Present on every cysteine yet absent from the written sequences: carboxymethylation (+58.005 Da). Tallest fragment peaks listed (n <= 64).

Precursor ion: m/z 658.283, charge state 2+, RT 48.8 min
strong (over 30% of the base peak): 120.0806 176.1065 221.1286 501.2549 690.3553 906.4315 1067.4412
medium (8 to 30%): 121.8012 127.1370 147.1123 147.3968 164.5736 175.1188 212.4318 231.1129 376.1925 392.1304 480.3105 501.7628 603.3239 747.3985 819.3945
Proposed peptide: FTCSESQVNSR
Estimated confidence: 0.99
Close rivals: none close
PTMs: only the fixed ones | Molecular formula: C52H82N16O22S | Theoretical neutral mass: 1314.5510 Da | Intensity explained: 67% | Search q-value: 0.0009 | From protein: Cation-independent mannose-6-phosphate receptor (IGF2R, P11717) | Position in protein: 1474-1484 | Species: Homo sapiens | Neutral mass: 1314.551 Da | Stretches of unproven order: F1-T2, Q7-V8, N9-S10
Marked peaks:
120.08,imm(F)
175.12,y1
221.13,a2
231.11,b2-H2O
376.19,y3
392.13,b3-H2O
603.32,y5
690.36,y6
819.39,y7
906.43,y8
1067.44,y9

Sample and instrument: This one is from Homo sapiens. Sample conditions: material: immortalized podocytes, streptavidin pulldown. Peptides were generated by digestion with trypsin. Source instrument: Orbitrap Fusion.